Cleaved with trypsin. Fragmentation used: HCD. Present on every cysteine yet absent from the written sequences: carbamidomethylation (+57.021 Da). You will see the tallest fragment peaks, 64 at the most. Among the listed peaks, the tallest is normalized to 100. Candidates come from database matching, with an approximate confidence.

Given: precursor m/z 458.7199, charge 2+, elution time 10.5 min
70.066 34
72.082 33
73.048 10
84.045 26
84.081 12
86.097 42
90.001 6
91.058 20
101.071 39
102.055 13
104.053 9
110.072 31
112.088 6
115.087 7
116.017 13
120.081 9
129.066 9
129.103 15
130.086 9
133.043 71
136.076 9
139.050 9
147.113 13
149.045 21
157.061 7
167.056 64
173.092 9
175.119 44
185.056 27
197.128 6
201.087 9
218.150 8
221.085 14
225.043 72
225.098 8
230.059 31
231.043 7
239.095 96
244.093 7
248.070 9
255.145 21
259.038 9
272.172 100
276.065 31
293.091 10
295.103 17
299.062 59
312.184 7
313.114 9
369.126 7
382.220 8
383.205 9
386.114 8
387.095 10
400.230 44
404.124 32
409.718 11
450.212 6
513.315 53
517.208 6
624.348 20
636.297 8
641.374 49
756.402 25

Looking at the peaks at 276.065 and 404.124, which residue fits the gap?
Gap 128.059: glutamine (Q), residue mass 128.059.

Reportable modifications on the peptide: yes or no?
No modification to report.

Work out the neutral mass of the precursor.
The value is 915.425 Da, the product of (m/z − 1.00728) and 2.

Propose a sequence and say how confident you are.
CDQLQPR (confidence 0.99)

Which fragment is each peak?
immonium P	70.066
immonium Q-NH3	84.045
immonium L/I	86.097
immonium Q	101.071
immonium R-NH3	112.088
a1+	133.043
y1+	175.119
int. DQ	244.093
a2+	248.070
y2-NH3+	255.145
y2+	272.172
b2+	276.065
y3-H2O+	382.220
y3-NH3+	383.205
b3-H2O+	386.114
b3-NH3+	387.095
y3+	400.230
b3+	404.124
y4+	513.315
b4+	517.208
y5-NH3+	624.348
y5+	641.374
y6+	756.402